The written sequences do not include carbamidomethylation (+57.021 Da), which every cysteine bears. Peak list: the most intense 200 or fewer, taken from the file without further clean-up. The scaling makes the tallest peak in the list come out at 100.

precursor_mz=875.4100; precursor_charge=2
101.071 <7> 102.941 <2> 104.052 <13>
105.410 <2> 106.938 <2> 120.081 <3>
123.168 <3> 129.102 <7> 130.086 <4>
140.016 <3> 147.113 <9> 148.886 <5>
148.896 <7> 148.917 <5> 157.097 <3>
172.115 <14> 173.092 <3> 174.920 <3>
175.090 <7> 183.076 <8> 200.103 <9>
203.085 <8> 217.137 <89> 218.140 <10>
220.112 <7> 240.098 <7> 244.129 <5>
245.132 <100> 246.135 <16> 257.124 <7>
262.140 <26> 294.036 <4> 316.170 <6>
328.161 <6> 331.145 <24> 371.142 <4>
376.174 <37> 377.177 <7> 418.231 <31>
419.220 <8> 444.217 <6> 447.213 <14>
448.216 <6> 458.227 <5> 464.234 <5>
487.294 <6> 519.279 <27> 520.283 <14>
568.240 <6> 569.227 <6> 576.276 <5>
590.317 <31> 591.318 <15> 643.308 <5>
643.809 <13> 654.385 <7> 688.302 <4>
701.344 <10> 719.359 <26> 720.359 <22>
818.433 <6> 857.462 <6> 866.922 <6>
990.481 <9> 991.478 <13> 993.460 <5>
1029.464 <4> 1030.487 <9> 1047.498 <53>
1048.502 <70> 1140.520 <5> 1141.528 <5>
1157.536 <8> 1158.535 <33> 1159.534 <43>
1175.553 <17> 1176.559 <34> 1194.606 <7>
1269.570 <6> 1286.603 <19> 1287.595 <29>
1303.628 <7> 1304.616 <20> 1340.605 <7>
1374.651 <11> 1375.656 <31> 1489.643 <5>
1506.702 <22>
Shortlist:
1) MLMAQQGDGVEATGVDK	99%
Modifications: none
Chemical formula: C71H120N20O27S2
Mass error: -1.1 ppm
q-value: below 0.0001
Taxon: Toxoplasma gondii
Measured neutral mass: 1748.805 Da
Fragment matches: 245.132 b(2), 217.137 a(2), 1048.502 y(11) M+1, 1047.498 y(11), 1159.534 y(12)-NH3 M+1, 376.174 b(3), 1158.535 y(12)-NH3, 590.317 y(6), 418.231 y(4), 519.279 y(5), 262.140 y(2), 719.359 y(7), 331.145 int(MAQ), 720.359 y(7) M+1, 1286.603 y(13)-NH3, 1175.553 y(12), 246.135 b(2) M+1, 591.318 y(6) M+1, 447.213 b(4), 520.283 y(5) M+1, 104.052 immonium M, 1374.651 y(14), 701.344 y(7)-H2O, 218.140 a(2) M+1, 147.113 y(1), 990.481 y(10), 200.103 int(AQ), 203.085 int(MA), 1157.536 y(12)-H2O, 1303.628 y(13), 175.090 int(MA-CO), 257.124 int(QQ), 377.177 b(3) M+1, 129.102 y(1)-H2O, 101.071 immonium Q, 448.216 b(4) M+1, 316.170 int(LMA), 818.433 y(8), 328.161 int(AQQ), 244.129 y(2)-H2O, 643.308 y(13)-H2O 2+, 130.086 y(1)-NH3, 173.092 int(AT), 157.097 int(GV)

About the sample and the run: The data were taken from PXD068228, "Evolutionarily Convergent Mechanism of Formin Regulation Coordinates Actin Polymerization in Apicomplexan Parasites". Species: Toxoplasma gondii ME49. Sample conditions: strain: ME49; extract: in-gel tryptic digest. The protein sample was treated with trypsin for digestion. Instrument | Orbitrap Eclipse.